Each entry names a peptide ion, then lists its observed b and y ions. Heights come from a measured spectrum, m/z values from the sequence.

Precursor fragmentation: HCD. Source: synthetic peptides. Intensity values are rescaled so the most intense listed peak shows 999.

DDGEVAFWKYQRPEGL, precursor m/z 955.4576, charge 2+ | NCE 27
231.0612	70	b2
288.0826	140	b3
415.2187	310	y4
417.1252	609	b4
495.7720	60	y8²⁺
516.1936	270	b5
571.3198	250	y5
587.2308	390	b6
588.8116	60	y9²⁺
662.3458	190	y10²⁺
697.8644	420	y11²⁺
699.3784	290	y6
734.2991	260	b7
747.3986	430	y12²⁺
748.3519	150	b12²⁺
811.9199	60	y13²⁺
840.4307	869	y14²⁺
861.3995	270	b14²⁺
862.4418	999	y7
897.9441	410	y15²⁺
920.3785	150	b8
990.5367	649	y8
1176.6160	739	y9
1323.6844	380	y10
1339.5953	60	b11
1394.7216	280	y11

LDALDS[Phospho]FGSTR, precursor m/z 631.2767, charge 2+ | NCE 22
175.1190	50	y1
229.1183	619	b2
276.1666	70	y2
300.1554	869	b3
363.1987	70	y3
413.2395	170	b4
420.2201	380	y4
481.7026	100	y8²⁺
517.2211	649	y9²⁺
528.2664	140	b5
567.2885	190	y5
574.7346	140	y10²⁺
734.2869	310	y6
849.3138	999	y7
962.3979	410	y8
1033.4351	350	y9
1148.4619	240	y10

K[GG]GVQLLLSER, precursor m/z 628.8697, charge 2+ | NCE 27
175.1190	160	y1
300.1666	210	b2
304.1616	110	y2
391.1936	729	y3
399.2350	699	b3
504.2776	659	y4
527.2936	240	b4
617.3617	709	y5
640.3777	350	b5
730.4457	689	y6
753.4617	360	b6
858.5043	999	y7
866.5458	350	b7
953.5778	50	b8
957.5728	539	y8
1014.5942	509	y9
1082.6205	60	b9

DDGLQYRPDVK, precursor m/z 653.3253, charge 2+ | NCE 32
147.1128	430	y1
231.0612	180	b2
246.1812	999	y2
288.0826	609	b3
401.1667	100	b4
453.2456	30	y7²⁺
458.2609	140	y4
509.7876	40	y8²⁺
529.2253	20	b5
538.2984	180	y9²⁺
595.8118	70	y10²⁺
614.3621	160	y5
777.4254	509	y6
848.3897	60	b7
905.4839	240	y7
945.4424	50	b8
1060.4694	500	b9
1075.5895	40	y9
1159.5378	50	b10

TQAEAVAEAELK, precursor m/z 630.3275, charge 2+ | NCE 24
147.1128	30	y1
230.1135	969	b2
260.1969	50	y2
301.1506	260	b3
389.2395	30	y3
430.1932	130	b4
460.2766	60	y4
501.2303	100	b5
579.8037	50	y11²⁺
589.3192	80	y5
600.2988	80	b6
660.3563	320	y6
671.3359	20	b7
759.4247	230	y7
800.3785	20	b8
830.4618	280	y8
959.5044	280	y9
1000.4582	20	b10
1030.5415	999	y10

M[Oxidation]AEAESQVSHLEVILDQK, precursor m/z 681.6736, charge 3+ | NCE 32
147.1128	358	y1
219.0798	999	b2
275.1714	747	y2
348.1224	620	b3
390.1983	400	y3
419.1595	126	b4
503.2824	400	y4
547.8138	179	y9²⁺
548.2021	74	b5
591.3299	126	y10²⁺
616.3665	252	y5
640.8641	116	y11²⁺
664.7930	116	b12²⁺
704.8934	63	y12²⁺
714.3272	53	b13²⁺
715.4349	200	y6
748.4094	473	y13²⁺
812.9307	263	y14²⁺
844.4775	315	y7
848.4492	505	y15²⁺
912.9705	337	y16²⁺
948.4891	158	y17²⁺
957.5615	273	y8
1094.6205	168	y9
1181.6525	315	y10
1280.7208	95	y11
1427.6471	21	b13

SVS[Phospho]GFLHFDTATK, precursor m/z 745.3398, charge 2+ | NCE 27
147.1128	899	y1
187.1077	190	b2
248.1605	300	y2
319.1976	100	y3
354.1061	70	b3
410.2034	100	y7²⁺
420.2453	599	y4
466.7455	90	y8²⁺
535.2722	170	y5
558.1960	110	b5
568.7904	579	y10²⁺
652.2896	490	y11²⁺
682.3406	629	y6
808.3389	150	b7
819.3995	999	y7
932.4836	539	y8
1070.4343	100	b9
1079.5520	110	y9
1136.5735	330	y10
1303.5719	90	y11

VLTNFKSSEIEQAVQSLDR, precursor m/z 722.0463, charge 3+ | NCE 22
175.1190	80	y1
213.1598	390	b2
290.1459	110	y2
314.2074	150	b3
359.1981	50	y6²⁺
394.7167	50	y7²⁺
403.2299	110	y3
458.7460	60	y8²⁺
490.2620	400	y4
523.2673	60	y9²⁺
560.3058	30	b10²⁺
618.3206	709	y5
624.8271	90	b11²⁺
687.8466	40	y12²⁺
688.8564	160	b12²⁺
703.4138	200	b6
717.3890	619	y6
724.3750	430	b13²⁺
731.3626	80	y13²⁺
773.9092	100	b14²⁺
788.4261	460	y7
790.4457	80	b7
916.4847	310	y8
976.4896	999	y17²⁺
1006.5204	110	b9
1033.0316	80	y18²⁺
1045.5272	170	y9
1119.6045	90	b10
1158.6113	50	y10
1248.6471	110	b11

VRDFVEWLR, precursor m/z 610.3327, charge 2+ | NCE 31
175.1190	999	y1
256.1768	240	b2
288.2030	230	y2
371.2037	330	b3
466.7349	90	b7²⁺
474.2823	609	y3
560.7985	90	y8²⁺
603.3250	240	y4
617.3406	140	b5
702.3933	200	y5
746.3832	909	b6
849.4617	410	y6
932.4625	519	b7
964.4887	839	y7
1045.5465	450	b8

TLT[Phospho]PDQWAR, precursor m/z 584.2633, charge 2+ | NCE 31
175.1190	90	y1
215.1390	240	b2
246.1561	50	y2
386.6905	200	y6²⁺
396.1530	130	b3
432.2354	80	y3
560.2939	270	y4
675.3209	140	y5
772.3737	999	y6
953.3877	60	y7

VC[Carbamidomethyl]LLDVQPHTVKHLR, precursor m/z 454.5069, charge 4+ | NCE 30
175.1190	130	y1
260.1064	440	b2
288.2030	40	y2
329.8664	30	y8³⁺
373.1904	130	b3
425.2619	160	y3
445.7696	240	y7²⁺
486.2745	40	b4
494.2960	999	y8²⁺
553.3569	60	y4
601.3014	120	b5
607.8594	320	y10²⁺
652.4253	120	y5
665.3729	889	y11²⁺
721.9150	569	y12²⁺
753.4730	300	y6
890.5319	100	y7
987.5847	430	y8

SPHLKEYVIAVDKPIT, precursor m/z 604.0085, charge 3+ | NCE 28
120.0655	230	y1
185.0921	80	b2
233.1496	20	y2
322.1510	60	b3
330.2024	270	y3
336.7000	40	y6²⁺
372.2185	140	y7²⁺
428.7606	210	y8²⁺
435.2350	90	b4
458.2973	120	y4
477.7558	529	b8²⁺
534.2979	250	b9²⁺
563.3300	30	b5
569.8164	190	b10²⁺
573.3243	380	y5
619.3506	60	b11²⁺
672.3926	619	y6
676.8641	40	b12²⁺
688.3952	30	y12²⁺
692.3726	40	b6
740.9116	50	b13²⁺
743.4298	999	y7
744.9373	30	y13²⁺
789.4379	40	b14²⁺
813.4667	70	y14²⁺
845.9800	130	b15²⁺
855.4359	150	b7
856.5139	320	y8
954.5043	430	b8
1067.5884	80	b9
1138.6255	50	b10
1352.7208	20	b12